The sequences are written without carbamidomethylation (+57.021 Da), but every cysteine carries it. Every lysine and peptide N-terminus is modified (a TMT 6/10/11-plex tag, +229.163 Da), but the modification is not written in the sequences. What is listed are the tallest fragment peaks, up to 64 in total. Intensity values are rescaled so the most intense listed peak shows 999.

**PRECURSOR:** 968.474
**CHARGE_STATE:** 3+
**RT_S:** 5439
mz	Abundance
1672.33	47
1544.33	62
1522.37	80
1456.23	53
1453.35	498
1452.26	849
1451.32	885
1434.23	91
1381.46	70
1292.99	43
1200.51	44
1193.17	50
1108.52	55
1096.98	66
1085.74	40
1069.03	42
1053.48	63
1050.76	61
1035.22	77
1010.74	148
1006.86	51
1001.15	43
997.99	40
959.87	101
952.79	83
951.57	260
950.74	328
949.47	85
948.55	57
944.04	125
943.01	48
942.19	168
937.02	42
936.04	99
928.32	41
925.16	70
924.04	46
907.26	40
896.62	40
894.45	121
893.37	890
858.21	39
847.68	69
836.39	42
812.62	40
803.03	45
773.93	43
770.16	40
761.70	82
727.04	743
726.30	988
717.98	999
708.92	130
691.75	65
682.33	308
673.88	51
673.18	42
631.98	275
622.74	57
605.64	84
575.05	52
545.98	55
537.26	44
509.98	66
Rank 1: MASGQTSSETATAPPWEGGPVLSAADR
Confidence: probable
Modified residues: only the fixed ones
Calculated mass: 2902.3970 Da
Cleavages seen: 5 of 26
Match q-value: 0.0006
Stretches of unproven order: M1-T10, A11-T12, P14-E17, G18-V21, L22-R27
Peak annotations:
726.30: y14^2+
1451.32: y14
727.04: b13^2+
631.98: y6
942.19: y10
1434.23: b13-18 or y14-17
761.70: y15^2+
1522.37: y15
925.16: y10-17
1381.46: b12
847.68: y17^2+
943.01: y10 iso1

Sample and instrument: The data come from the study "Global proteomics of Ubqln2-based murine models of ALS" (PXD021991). Species listed for the study: Homo sapiens and Mus musculus. Experimental condition: material: hippocampus; tmt channels: Ubqln2 knockout and wild type littermates mixed; method: TMT10-plex SPS-MS3, Orbitrap Fusion; fraction: 1. Enzymatic digestion was performed using trypsin. Which fragmentation method? CID. Fragment m/z values are accurate only to about 0.5.